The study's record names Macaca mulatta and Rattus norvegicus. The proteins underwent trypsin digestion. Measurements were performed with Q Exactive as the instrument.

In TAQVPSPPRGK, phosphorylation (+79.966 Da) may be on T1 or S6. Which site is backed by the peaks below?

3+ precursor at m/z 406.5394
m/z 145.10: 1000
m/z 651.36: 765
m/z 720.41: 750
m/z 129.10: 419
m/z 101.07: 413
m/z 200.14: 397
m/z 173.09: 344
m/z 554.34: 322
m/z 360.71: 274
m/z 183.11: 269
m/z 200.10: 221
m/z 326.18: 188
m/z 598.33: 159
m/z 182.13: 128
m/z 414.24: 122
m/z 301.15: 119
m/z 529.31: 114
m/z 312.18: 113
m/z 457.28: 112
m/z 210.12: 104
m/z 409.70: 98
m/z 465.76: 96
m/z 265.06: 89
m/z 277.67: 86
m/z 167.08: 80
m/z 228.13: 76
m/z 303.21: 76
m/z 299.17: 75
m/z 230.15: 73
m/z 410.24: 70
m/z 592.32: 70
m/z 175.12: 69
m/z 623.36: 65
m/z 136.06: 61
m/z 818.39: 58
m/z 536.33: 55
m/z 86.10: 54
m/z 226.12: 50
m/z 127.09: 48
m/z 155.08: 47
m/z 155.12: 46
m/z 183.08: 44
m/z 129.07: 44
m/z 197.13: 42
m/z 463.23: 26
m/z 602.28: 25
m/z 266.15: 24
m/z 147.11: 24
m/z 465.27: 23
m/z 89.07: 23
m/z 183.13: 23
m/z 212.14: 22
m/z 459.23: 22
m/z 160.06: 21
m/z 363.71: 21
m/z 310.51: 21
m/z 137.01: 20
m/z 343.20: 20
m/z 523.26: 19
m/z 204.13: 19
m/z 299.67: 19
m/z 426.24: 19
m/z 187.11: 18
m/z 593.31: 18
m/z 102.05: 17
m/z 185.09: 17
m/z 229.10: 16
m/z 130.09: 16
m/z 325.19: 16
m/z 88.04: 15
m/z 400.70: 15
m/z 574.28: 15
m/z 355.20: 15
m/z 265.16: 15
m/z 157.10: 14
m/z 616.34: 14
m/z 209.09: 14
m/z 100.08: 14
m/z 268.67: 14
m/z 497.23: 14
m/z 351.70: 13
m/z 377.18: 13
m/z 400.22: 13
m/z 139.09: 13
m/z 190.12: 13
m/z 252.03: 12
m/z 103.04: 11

The location is S6: TAQVPS(ph)PPRGK. Evidence: b2 at 173.09, b3 at 301.15 and y7(2+) at 409.70. Fits S6. Does not fit T1.

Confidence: firm
Annotation: immonium Q = 101.07, y1-18 = 129.10, y1-17 = 130.09, a2 = 145.10, y1 = 147.11, b2-18 = 155.08, b2 = 173.09, y2-17 = 187.11, internal-VP = 197.13, internal-AQ = 200.10, internal-QV-28 = 200.14, y2 = 204.13, internal-QV = 228.13, internal-PS(ph) = 265.06, y5(2+) = 277.67, internal-AQV = 299.17, b3 = 301.15, y6-98(2+) = 312.18, internal-QVP = 325.19, y7-98(2+) = 360.71, b4 = 400.22, y7-18(2+) = 400.70, y7(2+) = 409.70, y8-98(2+) = 410.24, y4 = 457.28, y8(2+) = 459.23, y9(2+) = 523.26, y5 = 554.34, y6-98 = 623.36, y7-98 = 720.41, y7 = 818.39